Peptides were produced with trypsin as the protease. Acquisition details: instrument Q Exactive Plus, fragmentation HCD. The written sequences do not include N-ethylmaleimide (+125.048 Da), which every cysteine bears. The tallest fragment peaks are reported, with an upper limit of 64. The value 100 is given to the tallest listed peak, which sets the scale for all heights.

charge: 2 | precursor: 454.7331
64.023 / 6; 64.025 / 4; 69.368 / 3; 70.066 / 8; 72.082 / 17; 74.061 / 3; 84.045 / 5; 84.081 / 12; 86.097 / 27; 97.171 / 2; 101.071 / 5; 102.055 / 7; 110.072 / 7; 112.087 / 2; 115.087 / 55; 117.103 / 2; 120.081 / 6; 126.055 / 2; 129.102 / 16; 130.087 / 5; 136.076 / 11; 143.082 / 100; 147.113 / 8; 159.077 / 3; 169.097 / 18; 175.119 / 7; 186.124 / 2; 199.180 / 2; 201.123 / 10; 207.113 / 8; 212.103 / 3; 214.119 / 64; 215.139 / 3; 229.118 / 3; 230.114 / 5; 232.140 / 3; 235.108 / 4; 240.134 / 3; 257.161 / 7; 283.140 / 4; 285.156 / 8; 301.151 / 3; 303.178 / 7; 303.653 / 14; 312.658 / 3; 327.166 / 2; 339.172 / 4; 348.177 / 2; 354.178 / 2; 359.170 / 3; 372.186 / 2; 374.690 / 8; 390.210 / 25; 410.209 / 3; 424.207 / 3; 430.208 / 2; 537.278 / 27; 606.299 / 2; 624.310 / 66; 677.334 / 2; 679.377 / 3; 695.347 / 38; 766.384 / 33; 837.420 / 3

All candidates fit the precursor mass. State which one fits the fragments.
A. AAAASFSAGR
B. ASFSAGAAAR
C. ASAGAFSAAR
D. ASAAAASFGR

The answer is A. Counting the matched b and y ions gives 15 for A, 3 for B, 4 for C and 9 for D.

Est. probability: 99%
Ions assigned: 175.119 y1, 232.140 y2, 303.178 y3, 390.210 y4, 537.278 y5, 624.310 y6, 312.658 y6++, 695.347 y7, 348.177 y7++, 766.384 y8, 837.420 y9, 143.082 b2, 214.119 b3, 285.156 b4, 372.186 b5, 303.653 y6-H2O++, 339.172 y7-H2O++, 374.690 y8-H2O++, 410.209 y9-H2O++, 354.178 b5-H2O, 115.087 a2, 186.124 a3, 257.161 a4, 159.077 AS internal, 207.113 SF-CO internal, 212.103 AAS-H2O internal, 230.114 AAS internal, 235.108 SF internal, 301.151 AAAS internal, 112.087 R-NH3 immonium, 120.081 F immonium